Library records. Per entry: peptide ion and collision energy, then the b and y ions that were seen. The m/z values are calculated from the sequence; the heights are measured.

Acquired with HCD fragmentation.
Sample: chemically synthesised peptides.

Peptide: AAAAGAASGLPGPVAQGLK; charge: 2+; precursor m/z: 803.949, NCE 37
(866.51,100.0) [y9]; (342.18,36.8) [b5]; (214.12,36.0) [b3]; (516.31,29.3) [y5]; (413.21,24.7) [b6];
(143.08,21.4) [b2]; (712.44,16.5) [y7]; (445.28,14.9) [y4]; (769.46,11.7) [y8]; (317.22,9.8) [y3];
(1123.65,9.2) [y12]; (1036.61,7.1) [y11]; (285.16,6.3) [b4]; (1194.68,6.3) [y13]; (484.25,5.3) [b7];
(147.11,4.9) [y1]; (979.59,3.9) [y10]; (1322.74,3.2) [y15]; (433.76,2.9) [y9++]; (628.30,2.6) [b9];
(260.20,2.6) [y2]; (1265.72,1.8) [y14]; (615.38,1.4) [y6]; (571.28,1.2) [b8]; (490.30,0.7) [y10++];
(1393.78,0.7) [y16]; (741.39,0.6) [b10]

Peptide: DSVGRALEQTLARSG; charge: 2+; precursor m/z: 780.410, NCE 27
(722.90,100.0) [y14++]; (699.38,12.1) [b7]; (732.40,9.4) [y7]; (828.42,7.0) [b8]; (1045.56,4.9) [y10];
(515.26,3.9) [b5]; (1241.65,3.9) [b12]; (742.89,2.8) [b14++]; (861.44,2.8) [y8]; (1170.61,2.2) [b11];
(974.53,2.0) [y9]; (679.38,1.9) [y13++]; (390.21,1.8) [y4]; (956.48,1.8) [b9]; (529.27,1.6) [b10++];
(1057.53,1.4) [b10]; (319.17,1.4) [y3]; (503.29,1.2) [y5]; (203.07,1.1) [b2]; (604.34,1.1) [y6];
(621.33,1.1) [b12++]; (629.85,0.9) [y12++]; (601.34,0.7) [y11++]; (163.07,0.6) [y2]

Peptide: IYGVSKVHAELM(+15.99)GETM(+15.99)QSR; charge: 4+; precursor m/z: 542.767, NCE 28
(537.24,100.0) [y4]; (638.29,92.2) [y5]; (701.36,66.0) [b13++]; (390.21,56.8) [y3]; (599.33,47.0) [b11++];
(631.30,44.9) [y17+++]; (277.15,44.7) [b2]; (319.65,38.1) [y5++]; (672.85,36.8) [b12++]; (685.66,36.0) [y18+++];
(765.88,34.9) [b14++]; (262.15,25.7) [y2]; (448.90,20.5) [b12+++]; (824.36,19.1) [y7]; (175.12,17.7) [y1];
(269.13,15.6) [y4++]; (334.18,15.4) [b3]; (816.41,14.7) [b15++]; (665.32,13.4) [b18+++]; (520.28,11.9) [b5];
(399.89,6.6) [b11+++]; (433.24,6.5) [b4]

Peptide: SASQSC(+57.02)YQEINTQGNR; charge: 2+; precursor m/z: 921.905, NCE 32
(689.33,100.0) [y6]; (1059.52,76.9) [y9]; (931.46,74.1) [y8]; (1222.58,72.2) [y10]; (1469.64,69.6) [y12];
(802.42,64.0) [y7]; (1382.61,54.2) [y11]; (346.18,37.5) [y3]; (575.29,33.4) [y5]; (159.08,28.6) [b2];
(474.24,22.9) [y4]; (175.12,10.7) [y1]; (246.11,9.9) [b3]; (461.20,9.3) [b5]; (374.17,6.5) [b4];
(289.16,4.8) [y2]; (621.23,3.8) [b6]; (1597.70,3.6) [y13]; (912.35,2.8) [b8]; (784.29,2.7) [b7];
(1684.73,1.5) [y14]; (1154.48,1.4) [b10]

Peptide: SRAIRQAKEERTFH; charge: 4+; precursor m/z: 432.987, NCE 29
(345.17,100.0) [y5++]; (520.80,70.1) [b9++]; (156.08,56.3) [y1]; (525.29,52.4) [b13+++]; (456.28,16.3) [b8++];
(495.94,15.7) [y12+++]; (476.27,13.9) [b12+++]; (292.68,11.5) [b5++]; (442.58,9.8) [b11+++]; (280.65,9.0) [y4++];
(392.23,4.8) [b7++]; (585.32,4.5) [b10++]; (509.26,3.6) [y8++]; (428.26,2.6) [b4]; (473.74,2.6) [y7++];
(404.19,2.4) [y3]; (244.14,2.4) [b2]; (818.38,2.2) [y6]; (303.15,2.1) [y2]; (689.34,2.1) [y5];
(472.26,2.0) [y11+++]; (409.69,1.8) [y6++]; (573.29,1.8) [y9++]; (315.18,1.7) [b3]; (434.56,1.6) [y10+++];
(356.71,1.6) [b6++]; (347.54,1.1) [b9+++]

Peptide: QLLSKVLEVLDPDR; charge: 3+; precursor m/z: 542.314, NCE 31
(387.20,100.0) [y3]; (615.31,44.1) [y5]; (502.23,42.7) [y4]; (714.38,26.1) [y6]; (175.12,19.2) [y1];
(843.42,17.4) [y7]; (692.40,13.9) [y12++]; (956.50,12.8) [y8]; (635.85,9.8) [y11++]; (242.15,7.1) [b2];
(194.10,6.6) [y3++]; (911.56,5.7) [b8]; (592.34,5.3) [y10++]; (748.94,5.0) [y13++]; (1055.57,4.6) [y9];
(456.28,3.7) [b8++]

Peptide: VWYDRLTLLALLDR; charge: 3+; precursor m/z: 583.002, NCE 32
(731.42,100.0) [y12++]; (824.46,35.9) [y13++]; (587.35,33.3) [y5]; (516.31,17.8) [y4]; (700.44,13.8) [y6];
(175.12,13.6) [y1]; (403.23,12.5) [y3]; (286.15,11.2) [b2]; (1047.56,10.2) [b8]; (592.38,9.2) [y10++];
(649.89,7.5) [y11++]; (934.48,6.2) [b7]; (813.52,4.3) [y7]; (290.15,3.1) [y2]; (914.57,2.2) [y8];
(1231.68,2.1) [b10]; (1160.65,1.9) [b9]; (467.74,1.7) [b7++]; (1027.65,1.6) [y9]; (833.43,1.5) [b6];
(564.25,1.4) [b4]; (720.35,1.3) [b5]; (524.28,1.1) [b8++]; (258.66,0.8) [y4++]; (350.72,0.6) [y6++];
(417.22,0.5) [b6++]; (580.83,0.4) [b9++]; (294.18,0.3) [y5++]; (360.68,0.3) [b5++]